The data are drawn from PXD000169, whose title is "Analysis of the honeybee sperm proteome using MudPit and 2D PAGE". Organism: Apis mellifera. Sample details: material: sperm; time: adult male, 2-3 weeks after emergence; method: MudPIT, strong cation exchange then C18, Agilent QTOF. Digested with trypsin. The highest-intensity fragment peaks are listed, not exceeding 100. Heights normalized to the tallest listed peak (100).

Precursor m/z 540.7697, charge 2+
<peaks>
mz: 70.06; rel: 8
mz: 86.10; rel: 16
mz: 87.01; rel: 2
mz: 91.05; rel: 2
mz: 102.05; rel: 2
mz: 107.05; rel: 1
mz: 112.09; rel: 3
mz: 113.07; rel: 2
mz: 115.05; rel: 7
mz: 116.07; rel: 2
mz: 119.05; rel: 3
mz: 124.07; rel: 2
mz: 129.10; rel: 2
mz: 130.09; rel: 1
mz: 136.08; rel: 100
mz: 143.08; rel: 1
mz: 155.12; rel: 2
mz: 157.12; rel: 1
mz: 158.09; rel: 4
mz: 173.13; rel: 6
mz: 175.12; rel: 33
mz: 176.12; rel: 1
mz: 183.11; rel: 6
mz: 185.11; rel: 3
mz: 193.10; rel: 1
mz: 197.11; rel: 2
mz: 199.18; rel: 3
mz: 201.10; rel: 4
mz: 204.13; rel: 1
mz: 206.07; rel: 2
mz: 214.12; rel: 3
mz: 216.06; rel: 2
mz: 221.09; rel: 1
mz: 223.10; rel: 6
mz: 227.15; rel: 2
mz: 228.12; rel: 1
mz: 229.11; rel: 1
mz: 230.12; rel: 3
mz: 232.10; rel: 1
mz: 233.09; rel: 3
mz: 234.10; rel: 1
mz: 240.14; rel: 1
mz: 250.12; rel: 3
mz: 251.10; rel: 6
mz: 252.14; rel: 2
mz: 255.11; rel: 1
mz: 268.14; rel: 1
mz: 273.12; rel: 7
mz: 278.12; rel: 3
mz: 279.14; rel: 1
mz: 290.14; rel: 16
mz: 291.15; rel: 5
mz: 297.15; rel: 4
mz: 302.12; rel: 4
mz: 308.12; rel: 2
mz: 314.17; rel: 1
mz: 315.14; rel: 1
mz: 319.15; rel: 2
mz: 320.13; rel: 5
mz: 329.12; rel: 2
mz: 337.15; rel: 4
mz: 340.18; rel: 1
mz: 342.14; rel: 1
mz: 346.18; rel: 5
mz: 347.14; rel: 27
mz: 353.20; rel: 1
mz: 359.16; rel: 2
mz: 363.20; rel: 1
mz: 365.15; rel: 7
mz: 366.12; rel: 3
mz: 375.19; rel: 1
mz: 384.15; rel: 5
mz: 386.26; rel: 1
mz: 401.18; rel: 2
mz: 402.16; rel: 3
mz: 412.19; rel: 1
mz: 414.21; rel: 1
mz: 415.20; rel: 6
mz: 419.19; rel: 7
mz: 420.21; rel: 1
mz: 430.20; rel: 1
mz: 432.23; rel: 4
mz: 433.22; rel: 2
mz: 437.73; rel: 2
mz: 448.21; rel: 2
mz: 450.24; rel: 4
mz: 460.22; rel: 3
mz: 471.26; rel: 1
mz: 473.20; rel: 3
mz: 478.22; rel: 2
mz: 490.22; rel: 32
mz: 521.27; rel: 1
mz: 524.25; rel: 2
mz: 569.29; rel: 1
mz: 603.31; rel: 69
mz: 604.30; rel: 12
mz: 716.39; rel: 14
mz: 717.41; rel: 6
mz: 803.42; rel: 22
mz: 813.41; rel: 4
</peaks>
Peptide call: GGYSIIAEDR
Estimated probability: 0.99
Mods: none | Molecular formula: C46H73N13O17 | Precursor mass error: +0.1 ppm | Backbone bonds with an ion: 8 of 9 | Protein: Uncharacterized protein LOC102654206 (102654206, A0A7M7GRQ1) | Taxon: Apis mellifera | Observed mass: 1079.525 Da
Interpreted peaks:
- Imm-L/I, 86.10
- Imm-R-NH3, 112.09
- b(2), 115.05
- Imm-Y, 136.08
- y(1)-NH3, 158.09
- y(1), 175.12
- GY-CO internal, 193.10
- GY internal, 221.09
- YS-H2O internal, 233.09
- a(3), 250.12
- YS internal, 251.10
- y(2)-NH3, 273.12
- b(3), 278.12
- y(2), 290.14
- y(2) 13C, 291.15
- GYS internal, 308.12
- IAE internal, 314.17
- a(4), 337.15
- b(4)-H2O, 347.14
- b(4), 365.15
- y(3)-H2O, 401.18
- y(3)-NH3, 402.16
- y(3), 419.19
- a(5), 450.24
- b(5)-H2O, 460.22
- y(4)-NH3, 473.20
- b(5), 478.22
- y(4), 490.22
- y(5), 603.31
- y(5) 13C, 604.30
- y(6), 716.39
- y(7), 803.42